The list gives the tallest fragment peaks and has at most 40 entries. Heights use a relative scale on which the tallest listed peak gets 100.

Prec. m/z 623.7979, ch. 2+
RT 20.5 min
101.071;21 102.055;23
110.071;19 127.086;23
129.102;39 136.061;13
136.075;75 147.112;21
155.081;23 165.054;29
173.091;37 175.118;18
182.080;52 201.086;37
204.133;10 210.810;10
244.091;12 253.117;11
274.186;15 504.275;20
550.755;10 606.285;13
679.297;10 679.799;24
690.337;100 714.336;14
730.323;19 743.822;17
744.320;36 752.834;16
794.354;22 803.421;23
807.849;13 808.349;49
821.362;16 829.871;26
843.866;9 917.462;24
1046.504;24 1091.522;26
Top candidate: AEENLGETEVR
Estimated probability: 99%
Mods: none | Chemical formula: C50H83N15O22 | Theoretical neutral mass: 1245.5837 Da | Precursor error: -2.0 ppm | Share of listed intensity explained: 32% | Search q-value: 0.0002 | Protein match: 26S proteasome non-ATPase regulatory subunit 6 (LOC116298743, A0A6P8I749) | Termini: one end was not made by the enzyme
Fragment assignments: E immonium (102.055), a(2) (173.091), y(1) (175.118), b(2) (201.086), y(2) (274.186), y(4) (504.275), y(6) (690.337), y(7) (803.421), y(8) (917.462), y(9) (1046.504)

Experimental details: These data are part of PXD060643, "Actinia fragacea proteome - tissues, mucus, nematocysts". The sample derives from Actinia fragacea. Conditions of this sample: extract: SDT buffer protein extract, trypsin digest. The peptides result from digestion with trypsin. Data acquired on Q Exactive HF.